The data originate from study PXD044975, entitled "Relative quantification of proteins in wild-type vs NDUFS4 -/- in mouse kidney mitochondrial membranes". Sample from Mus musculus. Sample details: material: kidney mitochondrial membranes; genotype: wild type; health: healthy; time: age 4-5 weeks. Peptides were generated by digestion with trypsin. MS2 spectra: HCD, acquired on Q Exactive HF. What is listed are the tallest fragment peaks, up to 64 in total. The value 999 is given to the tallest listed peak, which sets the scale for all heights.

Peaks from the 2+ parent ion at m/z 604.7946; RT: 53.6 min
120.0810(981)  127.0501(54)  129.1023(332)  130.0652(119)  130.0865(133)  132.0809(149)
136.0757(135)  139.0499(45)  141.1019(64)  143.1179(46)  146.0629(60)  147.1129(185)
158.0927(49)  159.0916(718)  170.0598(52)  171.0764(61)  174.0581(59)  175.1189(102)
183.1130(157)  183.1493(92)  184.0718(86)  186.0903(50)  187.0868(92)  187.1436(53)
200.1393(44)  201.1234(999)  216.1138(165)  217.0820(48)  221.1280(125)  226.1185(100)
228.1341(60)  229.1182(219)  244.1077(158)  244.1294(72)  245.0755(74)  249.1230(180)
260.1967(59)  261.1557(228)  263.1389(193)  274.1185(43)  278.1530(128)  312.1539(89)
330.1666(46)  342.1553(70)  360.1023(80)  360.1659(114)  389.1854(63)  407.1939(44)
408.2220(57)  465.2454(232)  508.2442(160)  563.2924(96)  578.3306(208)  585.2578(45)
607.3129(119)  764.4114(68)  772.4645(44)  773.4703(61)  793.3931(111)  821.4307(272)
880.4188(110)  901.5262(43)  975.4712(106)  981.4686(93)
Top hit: GSGWGWLGFNK (prob. 99%)
Molecular formula: C58H77N15O14
Theoretical neutral mass: 1207.5774 Da
Intensity explained: 40%
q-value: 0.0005
Peptide ends: one end was not made by the enzyme
Stretches of unproven order: G1-W4
Matched peaks: y1 at 147.1129, y2 at 261.1557, y3 at 408.2220, y4 at 465.2454, y5 at 578.3306, y6 at 764.4114, y7 at 821.4307, y1-18 at 129.1023, y1-17 at 130.0865, y2-17 at 244.1294, b2-18 at 127.0501, b3-18 at 184.0718, immonium F at 120.0810, immonium W at 159.0916